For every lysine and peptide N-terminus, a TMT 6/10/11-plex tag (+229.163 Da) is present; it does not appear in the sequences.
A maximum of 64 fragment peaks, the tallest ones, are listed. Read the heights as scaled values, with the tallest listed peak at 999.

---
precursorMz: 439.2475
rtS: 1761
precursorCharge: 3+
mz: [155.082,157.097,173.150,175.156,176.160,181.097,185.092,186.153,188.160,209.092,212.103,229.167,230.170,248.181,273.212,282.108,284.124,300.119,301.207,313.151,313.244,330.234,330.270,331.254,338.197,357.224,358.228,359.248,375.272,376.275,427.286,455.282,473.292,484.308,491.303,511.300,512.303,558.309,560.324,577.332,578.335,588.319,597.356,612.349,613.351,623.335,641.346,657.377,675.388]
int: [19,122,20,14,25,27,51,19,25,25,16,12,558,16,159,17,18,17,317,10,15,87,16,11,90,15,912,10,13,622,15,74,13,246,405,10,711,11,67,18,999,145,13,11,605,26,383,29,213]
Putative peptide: AGPGEPSDK
Confidence: 99%
Calculated monoisotopic mass: 1314.7185 Da | Error: +1.6 ppm | Intensity explained: 94% | Bond coverage: 8 of 8 | Measured neutral mass: 1314.721 Da | Order not fixed by the main ion series: none
Explained peaks: 155.082 -> int. GP; 157.097 -> int. PS-CO; 185.092 -> int. PS; 212.103 -> int. GPG; 230.170 -> intact tag; 273.212 -> a1; 282.108 -> int. PSD-H2O; 284.124 -> int. PGE; 300.119 -> int. PSD; 301.207 -> b1; 330.234 -> a2; 338.197 -> y4^2; 358.228 -> b2; 359.248 -> y1-NH3; 376.275 -> y1; 427.286 -> a3; 455.282 -> b3; 473.292 -> y2-H2O; 484.308 -> a4; 491.303 -> y2; 512.303 -> b4; 560.324 -> y3-H2O; 578.335 -> y3; 613.351 -> a5; 623.335 -> b5-H2O; 641.346 -> b5; 657.377 -> y4-H2O; 675.388 -> y4

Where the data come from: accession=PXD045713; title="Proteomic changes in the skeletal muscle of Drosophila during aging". Source species: Drosophila melanogaster. Sample conditions: run type: fraction series; strain: w1118; material: thorax (skeletal muscle), male; mixed conditions: age 1 week and 8 weeks; fraction: 2. Digestion protease: trypsin. How were the spectra acquired? On Orbitrap Fusion, using HCD.